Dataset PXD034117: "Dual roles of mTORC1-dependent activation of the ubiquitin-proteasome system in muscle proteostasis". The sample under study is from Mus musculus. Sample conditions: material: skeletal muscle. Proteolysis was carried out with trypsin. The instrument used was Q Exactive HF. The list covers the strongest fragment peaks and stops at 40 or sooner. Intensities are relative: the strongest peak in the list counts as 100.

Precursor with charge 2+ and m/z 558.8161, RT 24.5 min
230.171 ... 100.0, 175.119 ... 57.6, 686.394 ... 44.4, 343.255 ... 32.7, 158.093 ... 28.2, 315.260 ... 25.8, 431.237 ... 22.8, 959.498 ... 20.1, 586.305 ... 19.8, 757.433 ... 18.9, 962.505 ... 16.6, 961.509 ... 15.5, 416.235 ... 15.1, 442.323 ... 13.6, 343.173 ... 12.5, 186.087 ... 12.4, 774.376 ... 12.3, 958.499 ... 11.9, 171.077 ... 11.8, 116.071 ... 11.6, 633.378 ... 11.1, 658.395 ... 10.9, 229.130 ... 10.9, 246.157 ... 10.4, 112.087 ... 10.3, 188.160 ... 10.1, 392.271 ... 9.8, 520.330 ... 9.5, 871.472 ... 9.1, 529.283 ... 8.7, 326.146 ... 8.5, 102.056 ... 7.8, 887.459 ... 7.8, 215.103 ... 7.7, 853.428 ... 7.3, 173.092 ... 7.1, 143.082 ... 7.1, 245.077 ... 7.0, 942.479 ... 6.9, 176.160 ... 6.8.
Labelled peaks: 175.12 is y1 | 246.16 is y2 | 431.24 is y4 | 774.38 is y7 | 343.26 is b1 | 442.32 is b2 | 686.39 is b4 | 757.43 is b5 | 871.47 is b6 | 158.09 is y1-NH3 | 229.13 is y2-NH3 | 343.17 is y3-NH3 | 315.26 is a1 | 658.40 is a4 | 186.09 is int(AN) | 215.10 is int(VD) | 245.08 is int(DE) | 102.06 is Imm-E | 112.09 is Imm-R-NH3 | 230.17 is cleaved tag
Best hit: [+229.1629]-IVDEANAR - confident, 99%
Mods: a TMT 6/10/11-plex tag on the N-terminus; Elemental formula: C44[13C]4H82N13[15N]O16; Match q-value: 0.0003; Residues the ladder does not order: D3-E4